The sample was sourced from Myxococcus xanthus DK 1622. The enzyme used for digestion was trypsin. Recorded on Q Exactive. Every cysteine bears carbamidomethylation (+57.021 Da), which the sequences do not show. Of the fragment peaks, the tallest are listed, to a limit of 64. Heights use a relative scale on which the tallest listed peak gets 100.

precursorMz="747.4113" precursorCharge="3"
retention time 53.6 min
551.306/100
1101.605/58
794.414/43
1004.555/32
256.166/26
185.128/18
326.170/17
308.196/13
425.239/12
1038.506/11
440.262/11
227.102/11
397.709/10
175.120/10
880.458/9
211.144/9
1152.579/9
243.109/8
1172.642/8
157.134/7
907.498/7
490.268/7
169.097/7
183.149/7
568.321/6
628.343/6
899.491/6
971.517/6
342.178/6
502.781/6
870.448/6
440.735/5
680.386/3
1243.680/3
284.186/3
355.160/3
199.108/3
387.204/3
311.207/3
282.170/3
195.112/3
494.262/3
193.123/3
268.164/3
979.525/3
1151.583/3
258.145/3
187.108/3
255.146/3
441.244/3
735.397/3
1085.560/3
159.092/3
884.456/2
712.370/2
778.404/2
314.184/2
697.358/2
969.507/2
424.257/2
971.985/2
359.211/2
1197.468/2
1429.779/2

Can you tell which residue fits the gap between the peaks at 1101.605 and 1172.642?
The gap is 71.037, which matches alanine (A), residue mass 71.037.

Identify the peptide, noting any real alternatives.
LAAMPEVVSVAAPPLPEQPAPR
Confidence: 99%

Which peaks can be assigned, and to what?
157.134 a2 | 169.097 AP internal | 175.120 y1 | 183.149 PL-CO internal | 185.128 b2 | 187.108 VS internal | 195.112 PP internal | 199.108 PE-CO internal | 211.144 PL internal | 227.102 PE internal | 255.146 y2-NH3 | 256.166 b3 | 258.145 SVA internal | 308.196 PPL internal | 326.170 PEV internal | 355.160 PEQ internal | 359.211 a4 | 387.204 b4 | 397.709 y7 2+ | 425.239 PEVV internal | 440.262 y4 | 494.262 y9-NH3 2+ | 502.781 y9 2+ | 551.306 y10 2+ | 568.321 y5 | 697.358 y6 | 712.370 b7 | 794.414 y7 | 880.458 b9-H2O | 907.498 y8 | 979.525 b10-H2O | 1004.555 y9 | 1101.605 y10 | 1172.642 y11 | 1243.680 y12 | 1429.779 y14

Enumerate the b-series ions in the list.
b2, b3, b4 and b7.

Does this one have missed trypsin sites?
Missed sites: 0.